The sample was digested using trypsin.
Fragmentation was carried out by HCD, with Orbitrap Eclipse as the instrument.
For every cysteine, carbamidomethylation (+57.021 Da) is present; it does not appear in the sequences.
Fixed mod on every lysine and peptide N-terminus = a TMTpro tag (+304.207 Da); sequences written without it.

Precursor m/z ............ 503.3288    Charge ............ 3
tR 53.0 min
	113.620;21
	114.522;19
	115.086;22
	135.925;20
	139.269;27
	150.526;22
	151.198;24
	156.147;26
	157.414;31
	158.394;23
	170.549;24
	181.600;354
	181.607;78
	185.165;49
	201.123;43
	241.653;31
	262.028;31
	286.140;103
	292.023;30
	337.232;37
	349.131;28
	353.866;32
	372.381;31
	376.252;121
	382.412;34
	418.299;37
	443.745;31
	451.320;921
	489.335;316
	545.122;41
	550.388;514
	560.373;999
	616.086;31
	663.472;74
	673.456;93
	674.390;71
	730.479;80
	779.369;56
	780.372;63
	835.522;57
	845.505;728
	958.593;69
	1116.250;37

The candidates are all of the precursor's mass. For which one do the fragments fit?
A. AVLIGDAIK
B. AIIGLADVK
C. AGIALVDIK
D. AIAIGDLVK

The peptide is AIAIGDLVK (D). b and y ions with a match: 2 for A, 5 for B, 3 for C and 11 for D.

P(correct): 0.99
Assigned peaks: y1 at 451.32, y2 at 550.39, y3 at 663.47, y5 at 835.52, b1 at 376.25, b2 at 489.34, b3 at 560.37, b4 at 673.46, b5 at 730.48, b6 at 845.51, b7 at 958.59, int IGD at 286.14